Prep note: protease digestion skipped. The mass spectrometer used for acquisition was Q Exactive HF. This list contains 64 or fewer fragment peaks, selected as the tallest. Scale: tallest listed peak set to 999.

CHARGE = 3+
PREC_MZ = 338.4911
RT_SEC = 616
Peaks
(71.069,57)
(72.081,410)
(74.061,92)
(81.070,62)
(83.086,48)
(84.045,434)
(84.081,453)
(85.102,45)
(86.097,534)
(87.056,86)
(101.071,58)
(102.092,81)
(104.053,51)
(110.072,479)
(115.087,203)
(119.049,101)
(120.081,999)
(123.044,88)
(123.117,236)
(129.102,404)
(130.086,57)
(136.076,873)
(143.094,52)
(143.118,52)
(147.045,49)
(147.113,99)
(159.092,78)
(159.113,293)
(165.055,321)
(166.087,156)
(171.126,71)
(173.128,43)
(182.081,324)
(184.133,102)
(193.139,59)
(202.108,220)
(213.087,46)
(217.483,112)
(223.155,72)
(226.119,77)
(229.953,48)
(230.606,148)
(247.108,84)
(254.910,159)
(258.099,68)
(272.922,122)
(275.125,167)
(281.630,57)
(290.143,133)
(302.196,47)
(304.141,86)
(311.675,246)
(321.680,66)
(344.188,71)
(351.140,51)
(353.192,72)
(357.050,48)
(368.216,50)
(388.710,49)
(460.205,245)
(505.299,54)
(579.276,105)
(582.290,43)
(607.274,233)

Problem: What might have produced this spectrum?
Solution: HHANFPQY
Estimated probability: 0.95

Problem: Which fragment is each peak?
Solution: y1 (182.081) | b2 (275.125) | b4 (460.205) | b4²⁺ (230.606) | b5 (607.274) | b5²⁺ (304.141) | a5 (579.276) | immonium Q-NH3 (84.045) | immonium N (87.056) | immonium Q (101.071) | immonium H (110.072) | immonium F (120.081) | immonium Y (136.076)

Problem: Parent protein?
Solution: Probable ATP-dependent RNA helicase DDX17 (DDX17, Q92841), residues 174 to 181.

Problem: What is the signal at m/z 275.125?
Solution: The ion b2 accounts for m/z 275.125: the first 2 residues (HH), charge 1+.

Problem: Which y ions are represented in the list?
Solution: y1.

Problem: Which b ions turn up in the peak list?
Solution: b2, b4 and b5.